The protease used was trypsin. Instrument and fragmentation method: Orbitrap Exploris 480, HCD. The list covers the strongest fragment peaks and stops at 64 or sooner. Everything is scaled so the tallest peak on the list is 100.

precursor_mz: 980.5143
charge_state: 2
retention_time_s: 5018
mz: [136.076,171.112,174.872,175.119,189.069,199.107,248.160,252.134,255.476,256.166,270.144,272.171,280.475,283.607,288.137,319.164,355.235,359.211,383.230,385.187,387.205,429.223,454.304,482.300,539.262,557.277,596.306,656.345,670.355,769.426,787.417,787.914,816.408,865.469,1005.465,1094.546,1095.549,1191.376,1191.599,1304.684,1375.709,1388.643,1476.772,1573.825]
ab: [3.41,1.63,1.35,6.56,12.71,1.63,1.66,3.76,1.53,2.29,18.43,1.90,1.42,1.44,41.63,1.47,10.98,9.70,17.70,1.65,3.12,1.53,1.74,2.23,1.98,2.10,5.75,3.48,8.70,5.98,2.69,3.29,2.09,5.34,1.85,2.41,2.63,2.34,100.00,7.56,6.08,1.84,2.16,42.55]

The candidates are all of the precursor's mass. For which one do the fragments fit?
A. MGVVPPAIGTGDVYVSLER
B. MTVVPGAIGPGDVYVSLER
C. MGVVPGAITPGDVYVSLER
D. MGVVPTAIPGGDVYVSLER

Answer: D
In terms of matched b and y ions, the counts are 9 for A, 9 for B, 9 for C and 16 for D.

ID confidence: firm
Peak assignments: 136.076 Y immonium, 171.112 int(PT-CO), 175.119 y1, 189.069 b2, 199.107 int(PT), 252.134 int(PTA-H2O), 256.166 int(GVV), 270.144 int(PTA), 288.137 b3, 359.211 a4, 383.230 int(PTAI), 387.205 b4, 539.262 y10-NH3(2+), 596.306 y11(2+), 656.345 b7, 769.426 b8, 787.417 y15(2+), 787.914 y15(2+)+i, 865.469 y7, 1094.546 y10, 1095.549 b12, 1191.599 y11, 1304.684 y12, 1375.709 y13, 1476.772 y14, 1573.825 y15